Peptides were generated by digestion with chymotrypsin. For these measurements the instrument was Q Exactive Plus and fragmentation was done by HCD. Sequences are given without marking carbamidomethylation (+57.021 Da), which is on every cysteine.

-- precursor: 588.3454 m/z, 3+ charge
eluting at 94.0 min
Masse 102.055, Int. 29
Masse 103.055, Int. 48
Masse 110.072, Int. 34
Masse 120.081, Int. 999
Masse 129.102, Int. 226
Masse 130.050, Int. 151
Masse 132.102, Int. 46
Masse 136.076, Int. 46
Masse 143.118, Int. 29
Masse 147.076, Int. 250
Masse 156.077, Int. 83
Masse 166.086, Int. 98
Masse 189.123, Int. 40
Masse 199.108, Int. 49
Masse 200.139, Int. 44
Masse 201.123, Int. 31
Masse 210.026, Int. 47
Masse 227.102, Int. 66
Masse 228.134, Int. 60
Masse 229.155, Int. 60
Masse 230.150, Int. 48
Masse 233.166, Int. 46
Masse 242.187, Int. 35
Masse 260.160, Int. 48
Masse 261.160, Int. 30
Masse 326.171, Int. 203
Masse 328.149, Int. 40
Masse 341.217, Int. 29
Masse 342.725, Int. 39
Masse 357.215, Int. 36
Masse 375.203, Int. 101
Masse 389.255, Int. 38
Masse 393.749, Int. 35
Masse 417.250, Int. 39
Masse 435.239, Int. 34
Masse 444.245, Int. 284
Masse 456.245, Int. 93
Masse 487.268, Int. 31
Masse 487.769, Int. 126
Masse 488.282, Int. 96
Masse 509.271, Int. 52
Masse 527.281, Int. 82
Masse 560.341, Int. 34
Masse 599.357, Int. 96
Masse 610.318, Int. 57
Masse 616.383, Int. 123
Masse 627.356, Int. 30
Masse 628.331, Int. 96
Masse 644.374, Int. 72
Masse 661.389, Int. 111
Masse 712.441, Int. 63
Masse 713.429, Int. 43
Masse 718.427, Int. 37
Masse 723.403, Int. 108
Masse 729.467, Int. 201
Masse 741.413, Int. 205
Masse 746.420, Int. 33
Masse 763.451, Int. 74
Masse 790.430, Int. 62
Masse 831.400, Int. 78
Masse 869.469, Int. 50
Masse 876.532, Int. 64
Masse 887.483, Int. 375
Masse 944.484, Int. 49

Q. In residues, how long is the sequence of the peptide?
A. Peptide length = 15 residues.

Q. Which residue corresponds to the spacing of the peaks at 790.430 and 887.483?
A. A residue mass of 97.053, that of proline (P), matches the observed gap of 97.053.

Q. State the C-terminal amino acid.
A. Glutamine, i.e. Q.

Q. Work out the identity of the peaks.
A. 147.076 y1; 260.160 y2; 560.341 y5; 661.389 y6; 790.430 y7; 887.483 y8; 444.245 y8 2+; 242.187 b2; 389.255 b3; 616.383 b5; 729.467 b6; 876.532 b7; 130.050 y1-NH3; 869.469 y8-H2O; 435.239 y8-H2O 2+; 509.271 y9-NH3 2+; 599.357 b5-NH3; 712.441 b6-NH3; 199.108 internal PE-CO; 200.139 internal KA; 227.102 internal PE; 228.134 internal IN; 230.150 internal TK; 233.166 internal FI-CO; 261.160 internal FI; 328.149 internal PET; 341.217 internal INL; 375.203 internal FIN; 456.245 internal PETK; 527.281 internal PETKA; 628.331 internal PETKAT; 102.055 imm E; 120.081 imm F

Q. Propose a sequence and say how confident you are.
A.
1. IKFINLFPETKATIQ: very likely

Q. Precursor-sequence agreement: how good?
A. Referenced to the computed m/z of 588.3416, the error is +6.5 ppm.

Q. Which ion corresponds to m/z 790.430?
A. At m/z 790.430: y7, corresponding to the last 7 residues (ETKATIQ), charge 1+.

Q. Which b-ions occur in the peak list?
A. b2, b3, b5, b6 and b7.